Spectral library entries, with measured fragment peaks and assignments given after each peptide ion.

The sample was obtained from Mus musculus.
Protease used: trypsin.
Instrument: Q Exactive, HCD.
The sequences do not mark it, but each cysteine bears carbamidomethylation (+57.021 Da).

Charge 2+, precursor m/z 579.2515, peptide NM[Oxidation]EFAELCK
86.097=100 [imm. L/I]
206.498=56
129.102=48 [y1-18]
206.486=47
110.071=43
175.118=42
84.081=42 [imm. K-17]
120.081=41 [imm. F]
136.075=29
373.116=28 [b3-18]
307.142=26 [y2]
130.086=26 [y1-17]
187.107=26
767.373=26 [y6]
181.060=25
147.112=23 [y1]
345.222=21
84.045=21 [imm. E-18]
262.085=19 [b2]
943.424=18
101.071=18
102.055=17 [imm. E]
460.246=16
170.092=15
187.143=15
420.227=14 [y3]
302.884=14
573.333=14
169.133=14
251.066=13
759.395=13
87.055=12 [a1]
198.087=12 [b2-64]
549.268=11 [y4]
201.123=11
159.092=11
112.087=10
570.787=10
88.039=10
173.128=10
896.409=9 [y7]
168.076=9
199.108=8
456.731=8
191.717=8
136.793=8
201.085=8
113.070=8
314.169=8 [AEL internal]
141.102=8
215.102=8
416.667=8
284.123=8
143.081=8
116.070=8
687.274=8
242.150=8
169.097=8
464.366=7
383.791=7
158.091=7
902.097=7
100.669=7
115.290=7
Match confidence: almost certain

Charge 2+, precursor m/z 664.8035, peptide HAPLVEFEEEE
259.092=100 [y2-18]
241.081=73
102.055=67 [imm. E]
204.284=65
120.080=62 [imm. F]
148.060=59 [y1]
647.350=56 [b6]
209.102=51 [b2]
518.308=33 [b5]
923.460=28 [b8]
794.418=27 [b7]
110.071=27 [imm. H]
439.255=25 [PLVE internal]
136.075=24
322.187=23
130.049=21 [y1-18]
277.117=21 [EF internal]
419.239=20 [b4]
207.112=19
211.143=18 [PL internal]
129.102=18
1052.502=18 [b9]
213.086=16
175.118=14
310.211=13 [PLV internal]
183.148=12 [PL-28 internal]
586.326=12 [PLVEF internal]
249.122=11 [EF-28 internal]
302.877=11
352.112=11
181.107=10 [a2]
277.102=10 [y2]
406.162=10 [EFE internal]
652.411=10
147.112=10
715.363=9 [PLVEFE internal]
490.313=9 [a5]
370.123=8
231.097=8
195.076=8
259.107=8 [EF-18 internal]
130.086=7
925.564=7
231.112=7
844.404=6
766.422=6 [a7]
101.071=6
229.118=6 [VE internal]
169.133=6
129.065=5
391.244=5 [a4]
324.178=5 [b6^2]
1181.551=5 [b10]
646.365=5
689.302=5
201.123=5 [VE-28 internal]
895.465=5 [a8]
437.213=5
388.152=4 [EFE-18 internal]
185.128=4
924.559=4
244.093=4
157.133=4
197.128=4
Match confidence: almost certain